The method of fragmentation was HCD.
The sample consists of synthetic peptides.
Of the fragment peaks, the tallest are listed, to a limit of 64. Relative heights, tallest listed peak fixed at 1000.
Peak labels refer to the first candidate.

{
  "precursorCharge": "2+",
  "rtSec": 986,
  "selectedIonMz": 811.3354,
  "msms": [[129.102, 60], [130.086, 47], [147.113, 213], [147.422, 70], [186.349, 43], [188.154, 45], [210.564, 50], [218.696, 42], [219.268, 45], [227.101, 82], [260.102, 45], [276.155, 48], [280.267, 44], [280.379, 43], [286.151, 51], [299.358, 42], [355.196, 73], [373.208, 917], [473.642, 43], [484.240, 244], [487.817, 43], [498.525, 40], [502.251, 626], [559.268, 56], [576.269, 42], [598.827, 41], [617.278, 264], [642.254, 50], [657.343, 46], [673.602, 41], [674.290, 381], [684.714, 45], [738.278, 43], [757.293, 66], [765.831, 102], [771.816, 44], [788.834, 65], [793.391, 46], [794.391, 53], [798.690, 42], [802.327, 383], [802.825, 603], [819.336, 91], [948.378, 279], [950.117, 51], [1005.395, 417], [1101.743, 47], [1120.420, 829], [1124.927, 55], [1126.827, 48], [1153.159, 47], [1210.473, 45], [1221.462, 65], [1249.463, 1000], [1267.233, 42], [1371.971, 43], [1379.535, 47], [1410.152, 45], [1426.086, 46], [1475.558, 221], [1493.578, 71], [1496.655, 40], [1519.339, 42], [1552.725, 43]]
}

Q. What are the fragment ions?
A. y1-18 (129.102) | y1-17 (130.086) | y1 (147.113) | EP internal (227.101) | y2 (276.155) | b2 (286.151) | y3-18 (355.196) | y3 (373.208) | y4-18 (484.240) | y4 (502.251) | b4 (559.268) | y5 (617.278) | b5 (674.290) | b12^2 (738.278) | parent-18^2 (802.327) | parent-17^2 (802.825) | y7 (819.336) | y8 (948.378) | b8 (1005.395) | b9 (1120.420) | a10 (1221.462) | b10 (1249.463) | b12 (1475.558)

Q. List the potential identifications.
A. REC[+57.0215]LDESDDEPEK (99%)